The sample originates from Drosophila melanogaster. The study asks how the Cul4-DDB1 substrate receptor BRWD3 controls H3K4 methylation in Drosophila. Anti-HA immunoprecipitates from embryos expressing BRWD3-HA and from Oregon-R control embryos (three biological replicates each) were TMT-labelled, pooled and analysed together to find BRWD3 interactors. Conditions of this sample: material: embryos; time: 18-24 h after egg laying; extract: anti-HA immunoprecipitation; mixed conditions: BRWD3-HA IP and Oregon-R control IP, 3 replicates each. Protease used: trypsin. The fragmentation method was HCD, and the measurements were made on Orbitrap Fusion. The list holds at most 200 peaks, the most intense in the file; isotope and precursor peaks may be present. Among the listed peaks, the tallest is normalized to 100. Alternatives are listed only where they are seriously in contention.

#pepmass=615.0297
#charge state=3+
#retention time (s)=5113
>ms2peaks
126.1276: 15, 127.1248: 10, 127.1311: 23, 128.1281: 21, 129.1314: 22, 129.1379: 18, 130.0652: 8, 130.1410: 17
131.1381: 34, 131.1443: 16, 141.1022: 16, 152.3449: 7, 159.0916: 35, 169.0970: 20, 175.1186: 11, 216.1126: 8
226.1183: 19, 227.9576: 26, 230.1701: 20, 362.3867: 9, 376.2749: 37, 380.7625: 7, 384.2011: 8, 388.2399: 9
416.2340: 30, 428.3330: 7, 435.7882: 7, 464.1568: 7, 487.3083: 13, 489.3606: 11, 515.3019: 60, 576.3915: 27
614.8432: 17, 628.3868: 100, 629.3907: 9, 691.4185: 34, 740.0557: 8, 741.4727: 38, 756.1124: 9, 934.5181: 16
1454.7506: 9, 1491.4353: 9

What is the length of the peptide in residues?
13 residues long.

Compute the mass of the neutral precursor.
1842.067 Da, obtained as 3 × (m/z − 1.00728).

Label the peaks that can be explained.
- y1 +K(tmt), 376.2749
- y2 +L, 489.3606
- y3 +S, 576.3915
- y4 +D, 691.4185
- y6 +GW, 934.5181
- b2 +(tmt)-DA, 416.2340
- b3 +V, 515.3019
- b4 +L, 628.3868
- b5 +I, 741.4727
- a2, 388.2399
- a3, 487.3083
- int(PA-CO), 141.1022
- int(PA), 169.0970
- int(PAG), 226.1183
- immonium W, 159.0916
- cleaved tag, 230.1701
- tag reporter, 126.1276
- tag reporter, 127.1248
- tag reporter, 127.1311
- tag reporter, 128.1281
- tag reporter, 129.1314
- tag reporter, 129.1379
- tag reporter, 130.1410
- tag reporter, 131.1381
- tag reporter, 131.1443
- b4 13C, 629.3907

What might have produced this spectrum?
(tmt)-DAVLIPAGWDSLK(tmt)
Confidence in the match: 0.99
Also possible: -

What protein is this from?
Dynein light intermediate chain (Dlic, Q9VZ20), residues 301 to 313.